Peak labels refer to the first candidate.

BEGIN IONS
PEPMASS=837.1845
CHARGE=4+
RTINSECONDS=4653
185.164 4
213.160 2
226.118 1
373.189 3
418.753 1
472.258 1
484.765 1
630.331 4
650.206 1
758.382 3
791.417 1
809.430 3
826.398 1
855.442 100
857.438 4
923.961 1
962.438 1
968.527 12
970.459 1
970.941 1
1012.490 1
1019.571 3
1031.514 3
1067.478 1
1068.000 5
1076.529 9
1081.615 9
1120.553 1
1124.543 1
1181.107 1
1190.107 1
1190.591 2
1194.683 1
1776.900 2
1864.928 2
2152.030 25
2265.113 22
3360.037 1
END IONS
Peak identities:
- 630.331: y5
- 758.382: y6
- 855.442: y7
- 968.527: y8
- 484.765: y8^2+
- 1081.615: y9
- 1194.683: y10
- 213.160: b2
- 373.189: b3
- 472.258: b4
- 809.430: b7
- 1019.571: b9
- 1776.900: b16
- 1012.490: b18^2+
- 2152.030: b19
- 1076.529: b19^2+
- 2265.113: b20
- 791.417: b7-H2O
- 923.961: b17-NH3^2+
- 1068.000: b19-NH3^2+
- 1124.543: b20-NH3^2+
- 185.164: a2
- 226.118: PQ internal
Rank 1: VIC[Carbamidomethyl]VLSHPIKNTNDANSC[Carbamidomethyl]QIIIPQNQVNR (confidence 90%)
Molecular formula: C141H237N45O45S2
Precursor mass error: +0.2 ppm
Bond coverage: 13 of 28
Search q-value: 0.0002

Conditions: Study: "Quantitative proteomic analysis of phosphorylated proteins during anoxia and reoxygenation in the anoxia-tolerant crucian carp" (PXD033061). Material from Carassius carassius was analysed. Recorded for this sample: material: brain; extract: phosphopeptides (TiO2 enrichment). Digestion was done with trypsin. Source instrument: Q Exactive.